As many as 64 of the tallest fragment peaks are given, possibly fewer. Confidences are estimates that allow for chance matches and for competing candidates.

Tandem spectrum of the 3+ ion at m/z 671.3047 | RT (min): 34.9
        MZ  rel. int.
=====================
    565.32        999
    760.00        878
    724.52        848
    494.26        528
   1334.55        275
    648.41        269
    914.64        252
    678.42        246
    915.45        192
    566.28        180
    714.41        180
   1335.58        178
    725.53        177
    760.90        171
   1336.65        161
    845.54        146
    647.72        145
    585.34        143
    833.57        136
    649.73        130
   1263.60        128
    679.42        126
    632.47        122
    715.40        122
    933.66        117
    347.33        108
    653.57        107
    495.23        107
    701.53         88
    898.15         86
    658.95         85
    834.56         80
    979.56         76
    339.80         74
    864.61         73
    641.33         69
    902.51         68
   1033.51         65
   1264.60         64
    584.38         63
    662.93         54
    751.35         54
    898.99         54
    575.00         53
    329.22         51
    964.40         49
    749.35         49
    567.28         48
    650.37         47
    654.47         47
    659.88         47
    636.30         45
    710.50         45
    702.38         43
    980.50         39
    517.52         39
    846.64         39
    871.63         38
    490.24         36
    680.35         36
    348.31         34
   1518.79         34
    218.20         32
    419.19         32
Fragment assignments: y2+ +AK 218.20 | y3+ +E 347.33 | y4+ +F 494.26 | y5+ +A 565.32 | y6+ +I 678.42 | y6++ 339.80 | y7+ +A 749.35 | y8+ +D 864.61 | y9+ +D 979.56 | y9++ 490.24 | y11++ +GM 584.38 | y12++ +M 649.73 | y17++ 914.64 | b6+ 585.34 | b7+ +E 714.41 | b8+ +M 845.54 | b9+ +G 902.51 | b10+ +M 1033.51 | b10++ 517.52 | b11++ +D 575.00 | b12+ +D 1263.60 | b12++ 632.47 | b13+ +A 1334.55 | b14++ +I 724.52 | b15+ +A 1518.79 | b15++ 760.00 | b16++ +F 833.57 | b17++ +E 898.15 | b18++ +A 933.66 | y3-H2O+ 329.22 | b13-H2O++ 658.95 | y4+ isotope 495.23 | y5+ isotope 566.28 | y6+ isotope 679.42 | b8+ isotope 846.64 | y9+ isotope 980.50 | b12+ isotope 1264.60 | b13+ isotope 1335.58
Top hit: AIN(deam)DGLEMGMDDAIAFEAK
Conf.: 90%
Chemical formula: C85H134N20O32S2; Mass error: +0.4 ppm; Matched intensity: 75%

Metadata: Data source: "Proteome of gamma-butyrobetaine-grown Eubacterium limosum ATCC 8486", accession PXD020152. The sample is from Eubacterium limosum. Sample details: strain: ATCC 8486; genome: CP019962.1; material: cells; treatment: gamma-butyrobetaine as growth substrate; dose: 50 mM; medium: defined anaerobic low salt medium. The peptides result from digestion with trypsin. Acquisition was done on Orbitrap Fusion. Fragment masses are of low resolution, good to about 0.5 m/z.